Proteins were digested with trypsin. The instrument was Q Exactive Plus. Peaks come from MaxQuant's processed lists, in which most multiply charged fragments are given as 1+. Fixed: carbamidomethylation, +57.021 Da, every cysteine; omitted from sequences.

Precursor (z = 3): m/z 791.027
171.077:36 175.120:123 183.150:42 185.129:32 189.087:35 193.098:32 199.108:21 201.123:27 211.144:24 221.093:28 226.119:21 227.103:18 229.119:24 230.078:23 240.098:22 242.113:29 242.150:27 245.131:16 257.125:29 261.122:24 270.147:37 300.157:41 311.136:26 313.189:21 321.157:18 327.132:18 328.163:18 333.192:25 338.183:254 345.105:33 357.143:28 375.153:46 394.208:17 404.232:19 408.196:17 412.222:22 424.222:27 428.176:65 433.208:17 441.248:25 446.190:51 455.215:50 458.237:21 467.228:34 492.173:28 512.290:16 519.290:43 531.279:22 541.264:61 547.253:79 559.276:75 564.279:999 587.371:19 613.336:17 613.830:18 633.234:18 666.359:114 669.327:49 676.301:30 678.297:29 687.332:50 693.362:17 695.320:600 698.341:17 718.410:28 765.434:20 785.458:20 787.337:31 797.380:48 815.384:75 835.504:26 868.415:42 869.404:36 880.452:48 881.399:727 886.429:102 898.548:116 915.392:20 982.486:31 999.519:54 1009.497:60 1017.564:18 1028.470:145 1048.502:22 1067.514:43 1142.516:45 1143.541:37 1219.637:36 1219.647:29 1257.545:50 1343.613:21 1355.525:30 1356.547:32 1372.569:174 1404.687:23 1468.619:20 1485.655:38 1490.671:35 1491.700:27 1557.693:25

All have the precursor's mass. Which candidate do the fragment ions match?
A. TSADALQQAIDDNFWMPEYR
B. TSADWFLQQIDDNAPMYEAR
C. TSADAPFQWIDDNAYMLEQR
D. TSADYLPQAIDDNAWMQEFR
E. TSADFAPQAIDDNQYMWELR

A. The counts of b and y ions that match are 21 for A, 3 for B, 4 for C, 4 for D and 3 for E.

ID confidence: 0.99
Peak annotations: 171.077 [b2-H2O], 175.120 [y1], 185.129 [internal-AL], 189.087 [b2], 199.108 [internal-PE-CO], 201.123 [internal-ID-CO], 227.103 [internal-PE], 229.119 [internal-ID], 230.078 [internal-DN], 242.113 [b3-H2O], 242.150 [internal-LQ], 257.125 [internal-QQ], 300.157 [internal-DAL], 313.189 [internal-ALQ], 321.157 [y2-NH3], 328.163 [internal-QQA], 338.183 [y2], 345.105 [internal-DDN], 357.143 [b4-H2O], 375.153 [b4], 428.176 [b5-H2O], 441.248 [internal-ALQQ], 446.190 [b5], 467.228 [y3], 492.173 [internal-DDNF], 531.279 [a6], 541.264 [b6-H2O], 547.253 [y4-NH3], 559.276 [b6], 564.279 [y4], 669.327 [b7-H2O], 678.297 [y5-NH3], 687.332 [b7], 695.320 [y5], 797.380 [b8-H2O], 815.384 [b8], 868.415 [b9-H2O], 869.404 [b9-NH3], 881.399 [y6], 886.429 [b9], 982.486 [b10-NH3], 999.519 [b10], 1028.470 [y7], 1142.516 [y8], 1257.545 [y9], 1343.613 [b13], 1355.525 [y10-NH3], 1372.569 [y10], 1468.619 [y11-NH3], 1485.655 [y11], 1490.671 [b14]